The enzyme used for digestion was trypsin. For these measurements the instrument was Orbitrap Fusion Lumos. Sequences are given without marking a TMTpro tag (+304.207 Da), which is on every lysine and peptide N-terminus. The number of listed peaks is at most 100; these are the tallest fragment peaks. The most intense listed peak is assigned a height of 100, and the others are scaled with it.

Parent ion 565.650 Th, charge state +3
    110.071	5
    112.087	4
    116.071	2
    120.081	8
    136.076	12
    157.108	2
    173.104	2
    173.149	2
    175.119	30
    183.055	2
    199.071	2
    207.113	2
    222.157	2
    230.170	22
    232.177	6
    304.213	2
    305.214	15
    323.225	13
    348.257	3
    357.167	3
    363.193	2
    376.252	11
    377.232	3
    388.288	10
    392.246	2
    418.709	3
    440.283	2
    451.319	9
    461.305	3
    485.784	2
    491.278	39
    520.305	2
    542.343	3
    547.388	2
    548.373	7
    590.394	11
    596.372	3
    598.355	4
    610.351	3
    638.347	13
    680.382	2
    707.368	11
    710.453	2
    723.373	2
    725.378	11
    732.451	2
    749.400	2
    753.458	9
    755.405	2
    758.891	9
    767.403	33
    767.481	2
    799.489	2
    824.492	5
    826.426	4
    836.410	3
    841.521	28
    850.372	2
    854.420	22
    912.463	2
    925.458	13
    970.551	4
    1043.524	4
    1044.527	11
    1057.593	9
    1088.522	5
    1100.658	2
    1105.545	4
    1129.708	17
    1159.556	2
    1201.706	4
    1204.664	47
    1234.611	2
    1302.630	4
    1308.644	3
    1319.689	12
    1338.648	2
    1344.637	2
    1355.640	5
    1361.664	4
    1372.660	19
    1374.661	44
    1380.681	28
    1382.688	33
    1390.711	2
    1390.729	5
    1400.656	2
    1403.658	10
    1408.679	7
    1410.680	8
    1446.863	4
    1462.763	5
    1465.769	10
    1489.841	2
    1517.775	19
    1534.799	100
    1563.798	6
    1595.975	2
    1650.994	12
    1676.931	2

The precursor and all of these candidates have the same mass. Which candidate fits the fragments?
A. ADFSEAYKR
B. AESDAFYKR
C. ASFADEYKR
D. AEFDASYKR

The answer is A.

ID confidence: 99%
Annotation:
- y1 +R, 175.12
- y2++ +K, 304.21
- y4 +AY, 841.52
- y5++ +E, 485.78
- y6 +S, 1057.59
- y7 +F, 1204.66
- y8 +D, 1319.69
- b1 +A, 376.25
- b2 +D, 491.28
- b3 +F, 638.35
- b4 +S, 725.38
- b5 +E, 854.42
- b6 +A, 925.46
- b7 +Y, 1088.52
- y1-H2O, 157.11
- y2-NH3, 590.39
- y3-NH3, 753.46
- y3-NH3++, 377.23
- y4-NH3, 824.49
- b4-H2O, 707.37
- b5-H2O, 836.41
- a1, 348.26
- a3, 610.35
- a5, 826.43
- imm. R-NH3, 112.09
- imm. F, 120.08
- imm. Y, 136.08
- cleaved tag, 305.21